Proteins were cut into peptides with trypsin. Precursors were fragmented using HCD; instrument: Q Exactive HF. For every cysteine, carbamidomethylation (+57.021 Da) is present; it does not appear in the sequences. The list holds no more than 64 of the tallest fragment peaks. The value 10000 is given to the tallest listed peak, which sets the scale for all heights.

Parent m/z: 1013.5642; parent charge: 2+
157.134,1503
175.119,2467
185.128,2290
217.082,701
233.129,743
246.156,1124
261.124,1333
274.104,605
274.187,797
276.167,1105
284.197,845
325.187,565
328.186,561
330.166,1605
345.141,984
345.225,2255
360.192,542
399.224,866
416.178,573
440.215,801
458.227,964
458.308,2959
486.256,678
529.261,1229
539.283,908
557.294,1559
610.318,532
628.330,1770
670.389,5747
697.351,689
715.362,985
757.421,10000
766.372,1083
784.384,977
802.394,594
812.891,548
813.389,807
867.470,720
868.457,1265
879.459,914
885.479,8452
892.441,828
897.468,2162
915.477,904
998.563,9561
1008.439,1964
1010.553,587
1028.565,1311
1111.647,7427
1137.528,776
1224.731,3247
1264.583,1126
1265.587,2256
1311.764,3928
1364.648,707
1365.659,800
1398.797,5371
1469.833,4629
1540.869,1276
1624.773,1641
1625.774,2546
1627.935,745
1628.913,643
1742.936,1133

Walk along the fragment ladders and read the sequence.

With a charge of 2+, the precursor at m/z 1013.5642 amounts to 2025.114 Da as a neutral molecule.

The y ions, taken from the C-terminus, build up from water plus a proton (19.018):
y1 175.119: +156.101 = R
y2 274.187: +99.068 = V
y3 345.225: +71.038 = A
y4 458.308: +113.083 = L/I
y6 670.389: +212.081 = a gap that may be D + P (this step gives no order)
y7 757.421: +87.032 = S
y8 885.479: +128.058 = Q
y9 998.563: +113.084 = L/I
y10 1111.647: +113.084 = L/I
y11 1224.731: +113.084 = L/I
y12 1311.764: +87.033 = S
y13 1398.797: +87.033 = S
y14 1469.833: +71.036 = A
y15 1540.869: +71.036 = A
y17 1742.936: +202.067 = a gap that may be A + M, or D + S (this step gives no order)
Subtracting the last y ion from MH+: 283.19 = a gap (residues unknown)

b ions, from the N-terminus, starting at a proton (1.007):
b2 185.128: +184.121 = a gap that may be A + L/I (this step gives no order)
b3 284.197: +99.069 = V
b4 399.224: +115.027 = D
b5 486.256: +87.032 = S
b6 557.294: +71.038 = A
b7 628.330: +71.036 = A
b8 715.362: +87.032 = S
b9 802.394: +87.032 = S
b10 915.477: +113.083 = L/I
b11 1028.565: +113.088 = L/I

Putting the steps together: <gap 184.121>VDSAASSLLLQS<gap 212.081>LAVR. This is not a full sequence. Mass does not tell L from I, so L stands for either.

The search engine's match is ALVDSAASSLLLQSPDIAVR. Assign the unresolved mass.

The gap of 184.121 is AL, calculated 184.121.
The gap of 212.081 is PD, calculated 212.080.
The peptide's calculated mass is 2025.111 Da.

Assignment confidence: near certain
Identified fragments: 757.42 = y7 | 998.56 = y9 | 885.48 = y8 | 1111.65 = y10 | 670.39 = y6 | 1398.80 = y13 | 1469.83 = y14 | 1311.76 = y12 | 1224.73 = y11 | 458.31 = y4 | 175.12 = y1 | 185.13 = b2 | 345.23 = y3 | 897.47 = b10-H2O | 628.33 = b7 | 557.29 = b6 | 157.13 = a2 | 1028.57 = b11 | 1540.87 = y15 | 868.46 = y8-NH3 | 1742.94 = y17 | 715.36 = b8 | 345.14 = DSAA internal | 784.38 = b9-H2O | 539.28 = b6-H2O | 915.48 = b10 | 399.22 = b4 | 284.20 = b3 | 274.19 = y2 | 867.47 = y8-H2O | 697.35 = b8-H2O | 486.26 = b5 | 274.10 = DSA internal | 802.39 = b9 | 1010.55 = b11-H2O | 328.19 = LVD internal | 610.32 = b7-H2O